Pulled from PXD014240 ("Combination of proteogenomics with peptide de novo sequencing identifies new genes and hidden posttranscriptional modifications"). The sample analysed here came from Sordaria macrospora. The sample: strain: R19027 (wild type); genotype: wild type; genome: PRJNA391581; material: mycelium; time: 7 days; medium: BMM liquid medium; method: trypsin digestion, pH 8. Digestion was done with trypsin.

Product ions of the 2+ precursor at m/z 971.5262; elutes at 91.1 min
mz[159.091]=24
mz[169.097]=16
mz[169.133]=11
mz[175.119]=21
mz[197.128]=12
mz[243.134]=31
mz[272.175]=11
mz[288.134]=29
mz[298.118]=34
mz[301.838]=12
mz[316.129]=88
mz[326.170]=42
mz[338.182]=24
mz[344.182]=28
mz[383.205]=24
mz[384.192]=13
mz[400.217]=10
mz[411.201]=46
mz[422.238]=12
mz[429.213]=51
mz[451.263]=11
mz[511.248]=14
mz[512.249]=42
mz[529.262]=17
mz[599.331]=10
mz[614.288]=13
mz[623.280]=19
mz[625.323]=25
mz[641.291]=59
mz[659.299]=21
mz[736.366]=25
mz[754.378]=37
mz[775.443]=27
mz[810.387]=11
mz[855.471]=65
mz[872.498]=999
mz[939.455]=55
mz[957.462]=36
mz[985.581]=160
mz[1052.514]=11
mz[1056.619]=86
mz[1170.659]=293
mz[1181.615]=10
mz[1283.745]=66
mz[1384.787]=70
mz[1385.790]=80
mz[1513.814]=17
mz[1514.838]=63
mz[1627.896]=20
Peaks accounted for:
175.119 y(1)
338.182 y(2)
451.263 y(3)
775.443 y(6)
872.498 y(7)
985.581 y(8)
1056.619 y(9)
1170.659 y(10)
1283.745 y(11)
1384.787 y(12)
316.129 b(2)
429.213 b(3)
659.299 b(5)
957.462 b(8)
855.471 y(7)-NH3
298.118 b(2)-H2O
411.201 b(3)-H2O
641.291 b(5)-H2O
754.378 b(6)-H2O
939.455 b(8)-H2O
288.134 a(2)
243.134 internal LE
326.170 internal LET-H2O
344.182 internal LET
400.217 internal TINA
422.238 internal LPPN
159.091 imm(W)
1385.790 y(12) 13C
Sequence: EWLETINALPPNLIYR (99%)
Modifications: none | Mass error: +1.0 ppm | Bond coverage: 12 of 15 | Source protein: 5'-nucleotidase (SMACR_07294, A0A8S8ZNS7) | Protein positions: 185-200 | Taxon: Sordaria macrospora | Precursor neutral mass: 1941.038 Da | Stretches of unproven order: E1-W2, P11-L13